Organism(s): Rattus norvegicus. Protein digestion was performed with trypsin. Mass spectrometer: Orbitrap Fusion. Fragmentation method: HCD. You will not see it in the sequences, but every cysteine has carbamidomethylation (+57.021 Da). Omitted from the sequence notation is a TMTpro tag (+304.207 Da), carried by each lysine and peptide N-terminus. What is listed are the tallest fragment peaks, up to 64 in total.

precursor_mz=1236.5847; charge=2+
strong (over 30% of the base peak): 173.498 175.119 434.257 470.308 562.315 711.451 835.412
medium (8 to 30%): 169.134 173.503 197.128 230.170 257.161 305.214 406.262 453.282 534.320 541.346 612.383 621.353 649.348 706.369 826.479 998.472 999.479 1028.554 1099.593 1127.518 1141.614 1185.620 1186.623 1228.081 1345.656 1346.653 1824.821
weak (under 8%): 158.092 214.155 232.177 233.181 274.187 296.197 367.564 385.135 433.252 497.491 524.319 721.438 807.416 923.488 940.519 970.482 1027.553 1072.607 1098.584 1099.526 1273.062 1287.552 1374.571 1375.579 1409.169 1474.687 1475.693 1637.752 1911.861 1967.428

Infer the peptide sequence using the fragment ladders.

The neutral mass is 2471.155 Da for the 2+ precursor at m/z 1236.5847.

y ions: C-terminus first, starting mass water plus a proton (19.018):
y1 175.119: +156.101 = R
y2 274.187: +99.068 = V
y4 470.308: +196.121 = a gap, perhaps P + V
y5 541.346: +71.038 = A
y6 612.383: +71.037 = A
y7 711.451: +99.068 = V
y8 826.479: +115.028 = D
y9 940.519: +114.040 = N
y10 1027.553: +87.034 = S
y11 1098.584: +71.031 = A
y12 1185.620: +87.036 = S
y13 1345.656: +160.036 = C(+57.02)
y14 1474.687: +129.031 = E
y15 1637.752: +163.065 = Y
From the end of the y ladder to the whole peptide (MH+): 834.41 = a gap, not read here

With a proton (1.007) as the starting point, the b ladder from the N-terminus reads:
b1 434.257: +433.250 = E with the terminal +304.21
b2 562.315: +128.058 = Q
b3 649.348: +87.033 = S
b4 706.369: +57.021 = G
b5 835.412: +129.043 = E
b6 998.472: +163.060 = Y
b7 1127.518: +129.046 = E
b8 1287.552: +160.034 = C(+57.02)
b9 1374.571: +87.019 = S

From these steps alone: EQSGEYECSASNDVAA<gap 196.121>VR.

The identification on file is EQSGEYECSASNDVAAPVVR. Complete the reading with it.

PV accounts for the 196.121 gap (calc. 196.121).
Total: 2471.156 Da calculated, 2471.155 Da from the precursor.

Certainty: 99%
Explained peaks: y1-NH3 (158.092) | internal PV-CO (169.134) | y1 (175.119) | internal PV (197.128) | y2-NH3 (257.161) | y2 (274.187) | internal PVV (296.197) | intact tag (305.214) | a1 (406.262) | b1 (434.257) | y4-NH3 (453.282) | y4 (470.308) | y5-NH3 (524.319) | a2 (534.320) | y5 (541.346) | b2 (562.315) | y6 (612.383) | a3 (621.353) | b3 (649.348) | b4 (706.369) | y7 (711.451) | a5 (807.416) | y8 (826.479) | b5 (835.412) | y9-NH3 (923.488) | y9 (940.519) | a6 (970.482) | b6 (998.472) | b6 iso1 (999.479) | y10 (1027.553) | y11 (1098.584) | a7 (1099.526) | b7 (1127.518) | y12 (1185.620) | y12 iso1 (1186.623) | precursor-NH3++ (1228.081) | b8 (1287.552) | y13 (1345.656) | y13 iso1 (1346.653) | b9 (1374.571) | b9 iso1 (1375.579) | y14 (1474.687) | y14 iso1 (1475.693) | y15 (1637.752)